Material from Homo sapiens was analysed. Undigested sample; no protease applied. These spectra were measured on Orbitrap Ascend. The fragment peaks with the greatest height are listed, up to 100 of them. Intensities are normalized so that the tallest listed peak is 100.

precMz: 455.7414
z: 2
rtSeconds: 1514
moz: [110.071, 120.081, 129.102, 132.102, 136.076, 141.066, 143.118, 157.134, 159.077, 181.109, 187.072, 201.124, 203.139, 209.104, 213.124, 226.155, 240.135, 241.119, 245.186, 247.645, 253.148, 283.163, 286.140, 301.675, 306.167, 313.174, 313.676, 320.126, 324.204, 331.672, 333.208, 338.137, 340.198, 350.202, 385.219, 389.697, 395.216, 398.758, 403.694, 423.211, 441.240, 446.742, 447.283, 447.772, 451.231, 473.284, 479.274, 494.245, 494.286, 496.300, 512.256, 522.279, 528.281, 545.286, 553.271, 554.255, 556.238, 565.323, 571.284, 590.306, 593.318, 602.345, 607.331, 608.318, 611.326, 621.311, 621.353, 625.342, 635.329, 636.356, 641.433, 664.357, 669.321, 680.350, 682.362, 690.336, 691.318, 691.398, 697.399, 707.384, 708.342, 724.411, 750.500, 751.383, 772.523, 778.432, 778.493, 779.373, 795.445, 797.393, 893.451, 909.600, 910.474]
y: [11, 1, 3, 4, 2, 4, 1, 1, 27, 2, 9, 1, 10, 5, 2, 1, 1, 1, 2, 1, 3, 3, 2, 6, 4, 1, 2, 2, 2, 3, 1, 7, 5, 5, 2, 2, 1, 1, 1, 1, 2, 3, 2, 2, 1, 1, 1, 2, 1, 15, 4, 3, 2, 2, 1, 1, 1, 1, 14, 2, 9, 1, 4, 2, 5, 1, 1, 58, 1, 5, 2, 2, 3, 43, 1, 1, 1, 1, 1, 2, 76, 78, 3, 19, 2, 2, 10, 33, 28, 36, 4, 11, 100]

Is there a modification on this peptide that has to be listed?
No, there is none to report.

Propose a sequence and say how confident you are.
DAVERHAL, 0.99

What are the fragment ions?
y1	132.102
y2	203.139
y3	340.198
y4	496.300
y5	625.342
y5++	313.174
y6	724.411
y7	795.445
b2	187.072
b3	286.140
b5	571.284
b6	708.342
b7	779.373
y4-NH3	479.274
y5-H2O	607.331
y5-NH3	608.318
y6-NH3	707.384
b5-H2O	553.271
b5-NH3	554.255
b6-H2O	690.336
b6-NH3	691.318
a2	159.077
a6	680.350
a7	751.383
parent	910.474
internal HA-CO	181.109
internal HA	209.104
internal VER	385.219
internal ERH	423.211
internal ERHA	494.245
internal VERH	522.279
imm. H	110.071